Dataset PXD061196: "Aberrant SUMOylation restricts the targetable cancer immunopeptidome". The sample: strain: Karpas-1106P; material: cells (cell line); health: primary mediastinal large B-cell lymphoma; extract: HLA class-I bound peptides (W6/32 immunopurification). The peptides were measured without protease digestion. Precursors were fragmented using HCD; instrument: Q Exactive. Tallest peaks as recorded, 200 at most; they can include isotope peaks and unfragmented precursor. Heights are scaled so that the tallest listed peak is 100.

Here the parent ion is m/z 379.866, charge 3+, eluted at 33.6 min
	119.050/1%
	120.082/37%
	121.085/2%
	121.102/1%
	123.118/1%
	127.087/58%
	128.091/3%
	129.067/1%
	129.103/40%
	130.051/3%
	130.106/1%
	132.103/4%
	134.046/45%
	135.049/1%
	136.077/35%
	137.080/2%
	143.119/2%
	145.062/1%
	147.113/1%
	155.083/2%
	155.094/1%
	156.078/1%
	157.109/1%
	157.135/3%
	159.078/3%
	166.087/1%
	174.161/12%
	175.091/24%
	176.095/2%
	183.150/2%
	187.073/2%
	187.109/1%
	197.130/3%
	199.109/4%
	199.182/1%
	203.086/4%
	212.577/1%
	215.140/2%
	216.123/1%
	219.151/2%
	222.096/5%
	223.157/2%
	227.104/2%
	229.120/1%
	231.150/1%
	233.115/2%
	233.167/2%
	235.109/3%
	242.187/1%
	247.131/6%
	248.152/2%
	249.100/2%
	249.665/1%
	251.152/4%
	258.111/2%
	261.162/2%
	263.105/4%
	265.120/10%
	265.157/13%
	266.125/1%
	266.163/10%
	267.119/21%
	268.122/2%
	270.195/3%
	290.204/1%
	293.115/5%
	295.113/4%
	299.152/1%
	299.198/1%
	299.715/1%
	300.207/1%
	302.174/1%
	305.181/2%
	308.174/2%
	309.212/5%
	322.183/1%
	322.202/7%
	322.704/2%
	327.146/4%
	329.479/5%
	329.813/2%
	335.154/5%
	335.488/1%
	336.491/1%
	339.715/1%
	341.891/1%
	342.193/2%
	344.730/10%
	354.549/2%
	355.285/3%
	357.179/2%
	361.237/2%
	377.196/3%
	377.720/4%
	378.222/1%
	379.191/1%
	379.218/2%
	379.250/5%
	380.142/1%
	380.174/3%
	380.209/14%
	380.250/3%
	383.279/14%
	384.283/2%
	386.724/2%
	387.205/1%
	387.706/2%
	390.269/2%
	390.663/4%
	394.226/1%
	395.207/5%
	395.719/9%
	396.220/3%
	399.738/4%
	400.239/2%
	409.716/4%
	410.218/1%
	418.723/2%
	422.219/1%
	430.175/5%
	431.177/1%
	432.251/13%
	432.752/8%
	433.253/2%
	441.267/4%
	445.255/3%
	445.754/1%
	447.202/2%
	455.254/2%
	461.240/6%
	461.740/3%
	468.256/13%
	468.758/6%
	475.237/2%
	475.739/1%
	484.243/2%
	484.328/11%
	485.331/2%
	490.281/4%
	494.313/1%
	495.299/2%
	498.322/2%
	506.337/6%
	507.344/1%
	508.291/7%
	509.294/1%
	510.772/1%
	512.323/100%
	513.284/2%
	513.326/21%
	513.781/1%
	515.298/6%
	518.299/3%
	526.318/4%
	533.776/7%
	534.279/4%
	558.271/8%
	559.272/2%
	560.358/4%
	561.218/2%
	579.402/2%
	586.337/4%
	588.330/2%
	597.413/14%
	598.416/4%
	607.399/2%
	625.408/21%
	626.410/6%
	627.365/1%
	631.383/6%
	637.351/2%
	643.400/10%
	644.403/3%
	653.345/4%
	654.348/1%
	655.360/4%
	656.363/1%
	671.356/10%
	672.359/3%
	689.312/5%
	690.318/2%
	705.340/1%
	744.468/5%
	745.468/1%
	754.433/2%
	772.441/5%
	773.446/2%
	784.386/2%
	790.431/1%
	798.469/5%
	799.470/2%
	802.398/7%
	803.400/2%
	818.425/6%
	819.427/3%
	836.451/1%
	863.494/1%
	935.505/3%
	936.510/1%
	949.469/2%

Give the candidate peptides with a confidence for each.
AMYEHKIFV
Confidence: very strong
Also possible: nothing close

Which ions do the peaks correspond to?
120.082,imm. F
121.085,imm. F 13C
136.077,imm. Y
137.080,imm. Y 13C
175.091,a2
176.095,a2 13C
203.086,b2
265.157,y2
322.202,y5²⁺
322.704,y5²⁺ 13C
377.196,int(EHK-H2O)
377.720,y6-H2O²⁺
378.222,y6-H2O²⁺ 13C
379.250,int(HKI)
386.724,y6²⁺
395.207,int(EHK)
430.175,int(YEH)
431.177,int(YEH) 13C
468.256,y7²⁺
468.758,y7²⁺ 13C
506.337,y4
507.344,y4 13C
508.291,int(EHKI)
509.294,int(EHKI) 13C
526.318,int(HKIF)
533.776,y8²⁺
534.279,y8²⁺ 13C
558.271,int(YEHK)
559.272,int(YEHK) 13C
561.218,int(MYEH)
643.400,y5
644.403,y5 13C
754.433,y6-H2O
772.441,y6
773.446,y6 13C
935.505,y7
936.510,y7 13C

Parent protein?
Glucose-6-phosphate isomerase (GPI, P06744), residues 492 to 500.